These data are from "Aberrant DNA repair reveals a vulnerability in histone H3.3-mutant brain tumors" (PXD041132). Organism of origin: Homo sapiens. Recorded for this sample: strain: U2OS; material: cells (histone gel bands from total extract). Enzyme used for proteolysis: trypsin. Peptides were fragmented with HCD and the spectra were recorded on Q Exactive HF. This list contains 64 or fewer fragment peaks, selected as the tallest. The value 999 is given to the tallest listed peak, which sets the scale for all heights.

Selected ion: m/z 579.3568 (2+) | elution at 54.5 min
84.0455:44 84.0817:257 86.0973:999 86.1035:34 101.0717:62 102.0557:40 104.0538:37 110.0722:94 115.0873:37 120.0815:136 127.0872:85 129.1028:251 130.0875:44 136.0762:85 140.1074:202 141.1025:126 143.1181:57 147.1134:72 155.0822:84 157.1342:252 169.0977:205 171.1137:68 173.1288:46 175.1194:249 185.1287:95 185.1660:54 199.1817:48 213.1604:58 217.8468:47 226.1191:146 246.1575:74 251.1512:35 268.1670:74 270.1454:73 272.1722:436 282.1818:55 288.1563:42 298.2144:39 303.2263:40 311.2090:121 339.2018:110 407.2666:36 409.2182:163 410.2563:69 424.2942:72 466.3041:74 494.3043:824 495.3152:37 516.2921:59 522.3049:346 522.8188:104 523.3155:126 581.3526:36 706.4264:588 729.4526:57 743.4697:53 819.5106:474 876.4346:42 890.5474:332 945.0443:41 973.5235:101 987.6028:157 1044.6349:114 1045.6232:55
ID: LGPALK(+56.03)IYAR 0.90
PTMs: propionylation on K6 | Molecular formula: C55H92N14O13 | Mass error: +1.9 ppm | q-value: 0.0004 | Taxon: Homo sapiens
Labelled peaks:
- y1, 175.1194
- y2, 246.1575
- y3, 409.2182
- y4, 522.3049
- y5, 706.4264
- y6, 819.5106
- y6²⁺, 410.2563
- y7, 890.5474
- y8, 987.6028
- y8²⁺, 494.3043
- y9, 1044.6349
- y9²⁺, 522.8188
- b2, 171.1137
- b3, 268.1670
- b4, 339.2018
- a2, 143.1181
- a4, 311.2090
- int. GP-CO, 127.0872
- int. PA-CO, 141.1025
- int. GP, 155.0822
- int. AL-CO, 157.1342
- int. PA, 169.0977
- int. AL, 185.1287
- int. GPA, 226.1191
- int. PAL, 282.1818
- int. LK(+56.03), 298.2144
- int. PALK(+56.03), 466.3041
- imm. L/I, 86.0973
- imm. Y, 136.0762
- y9²⁺ 13C, 523.3155